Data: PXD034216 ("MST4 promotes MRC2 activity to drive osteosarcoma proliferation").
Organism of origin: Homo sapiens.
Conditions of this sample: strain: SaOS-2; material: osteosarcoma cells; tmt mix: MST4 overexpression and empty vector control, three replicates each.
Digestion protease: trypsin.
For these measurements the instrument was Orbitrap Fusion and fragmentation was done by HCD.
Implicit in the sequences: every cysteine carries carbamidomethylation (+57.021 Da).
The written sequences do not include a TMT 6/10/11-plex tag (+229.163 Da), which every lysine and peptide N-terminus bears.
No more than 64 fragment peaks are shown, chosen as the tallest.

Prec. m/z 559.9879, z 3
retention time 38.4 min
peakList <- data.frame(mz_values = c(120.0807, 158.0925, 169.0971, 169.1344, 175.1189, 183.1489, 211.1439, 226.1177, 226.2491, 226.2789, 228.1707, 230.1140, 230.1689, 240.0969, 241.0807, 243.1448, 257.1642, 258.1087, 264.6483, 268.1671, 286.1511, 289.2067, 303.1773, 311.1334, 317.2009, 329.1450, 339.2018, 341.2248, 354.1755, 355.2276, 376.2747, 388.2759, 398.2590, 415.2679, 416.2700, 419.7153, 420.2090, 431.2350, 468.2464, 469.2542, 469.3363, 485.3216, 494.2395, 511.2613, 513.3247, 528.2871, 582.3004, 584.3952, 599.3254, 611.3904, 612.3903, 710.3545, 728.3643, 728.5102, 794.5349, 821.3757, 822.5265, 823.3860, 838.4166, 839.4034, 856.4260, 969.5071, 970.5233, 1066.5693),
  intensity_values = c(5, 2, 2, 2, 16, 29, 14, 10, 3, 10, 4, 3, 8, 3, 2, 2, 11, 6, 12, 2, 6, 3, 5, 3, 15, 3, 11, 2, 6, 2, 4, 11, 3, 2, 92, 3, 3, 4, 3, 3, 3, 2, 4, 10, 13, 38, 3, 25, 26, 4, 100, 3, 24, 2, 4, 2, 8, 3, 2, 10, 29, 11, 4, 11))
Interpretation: SVPVPLQEAPQQR
Certainty: very strong
Chemical formula: C71[13C]4H125N20[15N]O22; Precursor mass error: +0.4 ppm; Intensity explained: 88%; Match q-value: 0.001; From protein: SH3 and PX domain-containing protein 2B (SH3PXD2B, A1X283); Protein's organism: Homo sapiens; Precursor neutral mass: 1676.942 Da
Annotation:
612.3903: b4
416.2700: b2
528.2871: y4
183.1489: internal PL-28
856.4260: y7
599.3254: y5
584.3952: a4
728.3643: y6
175.1189: y1
317.2009: b1
211.1439: internal PL
513.3247: b3
264.6483: y4^2
339.2018: internal PLQ
969.5071: y8
388.2759: a2
1066.5693: y9
839.4034: y7-17
226.1177: internal PQ
511.2613: y4-17
230.1689: tag ion
822.5265: b6
354.1755: internal PQQ
286.1511: y2-17
258.1087: internal QE
303.1773: y2
431.2350: y3
794.5349: a6
710.3545: y6-18
398.2590: b2-18
582.3004: y5-17
240.0969: internal QE-18
230.1140: internal QE-28
329.1450: internal QEA
289.2067: a1
419.7153: y7-18^2
468.2464: internal PLQE
311.1334: internal QEA-18
158.0925: y1-17
169.0971: internal AP
838.4166: y7-18